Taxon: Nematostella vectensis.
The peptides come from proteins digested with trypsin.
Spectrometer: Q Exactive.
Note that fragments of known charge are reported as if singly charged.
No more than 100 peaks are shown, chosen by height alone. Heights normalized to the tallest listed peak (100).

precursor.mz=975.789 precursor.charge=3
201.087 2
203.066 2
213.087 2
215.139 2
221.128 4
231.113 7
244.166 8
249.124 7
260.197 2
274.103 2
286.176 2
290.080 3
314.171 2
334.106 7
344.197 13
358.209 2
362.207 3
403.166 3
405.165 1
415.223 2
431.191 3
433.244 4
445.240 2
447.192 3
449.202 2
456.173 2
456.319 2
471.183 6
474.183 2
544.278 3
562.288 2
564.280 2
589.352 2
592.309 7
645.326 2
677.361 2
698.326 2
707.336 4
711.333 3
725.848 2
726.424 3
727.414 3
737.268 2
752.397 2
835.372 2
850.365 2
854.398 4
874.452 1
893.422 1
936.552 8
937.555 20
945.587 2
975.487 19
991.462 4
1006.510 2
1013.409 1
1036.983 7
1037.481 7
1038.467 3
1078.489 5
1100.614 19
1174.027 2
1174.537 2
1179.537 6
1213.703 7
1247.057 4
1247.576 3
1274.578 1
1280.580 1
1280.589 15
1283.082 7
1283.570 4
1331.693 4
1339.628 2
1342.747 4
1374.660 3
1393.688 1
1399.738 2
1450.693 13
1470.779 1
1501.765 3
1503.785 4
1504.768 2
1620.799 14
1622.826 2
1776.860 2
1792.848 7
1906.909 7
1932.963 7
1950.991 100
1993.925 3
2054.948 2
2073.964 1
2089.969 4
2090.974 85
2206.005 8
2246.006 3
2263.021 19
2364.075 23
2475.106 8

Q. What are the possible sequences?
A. FTIAETGDPSNGDGLGLTTSHFDFSNPK
Assignment confidence: near certain, 99%

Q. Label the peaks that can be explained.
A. AE internal at 201.087; DP internal at 213.087; TI internal at 215.139; a2 at 221.128; b2-18 at 231.113; y2 at 244.166; b2 at 249.124; TGD internal at 274.103; TIA internal at 286.176; IAE internal at 314.171; b3-18 at 344.197; y3 at 358.209; b3 at 362.207; b4 at 433.244; y4 at 445.240; PSNGD internal at 471.183; b5-18 at 544.278; b5 at 562.288; y5 at 592.309; b6-18 at 645.326; y6 at 707.336; y13^2 at 725.848; y7 at 854.398; y8 at 991.462; y20-18^2 at 1036.983; y20-18^2 iso1 at 1037.481; y9 at 1078.489; y23-17^2 at 1174.027; y23-17^2 iso1 at 1174.537; y10 at 1179.537; y24^2 at 1247.057; y11 at 1280.589; y13 at 1450.693; y15 at 1620.799; y17 at 1792.848; y18 at 1906.909; y19 at 1993.925; y20-17 at 2073.964; y20 at 2090.974; y21 at 2206.005; y22-17 at 2246.006; y22 at 2263.021; y23 at 2364.075; y24-18 at 2475.106

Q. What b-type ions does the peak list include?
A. b2, b3, b4 and b5.

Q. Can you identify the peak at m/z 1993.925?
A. The peak at m/z 1993.925 belongs to y19, i.e. the last 19 residues (SNGDGLGLTTSHFDFSNPK), charge 1+.

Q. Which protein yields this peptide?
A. Fibronectin type-III domain-containing protein (NEMVEDRAFT_v1g245242, A7SH50), residues 334 to 361.

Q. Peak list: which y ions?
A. y2, y3, y4, y5, y6, y7, y8, y9, y10, y11, y13, y15, y17, y18, y19, y20, y21, y22, y23 and y24.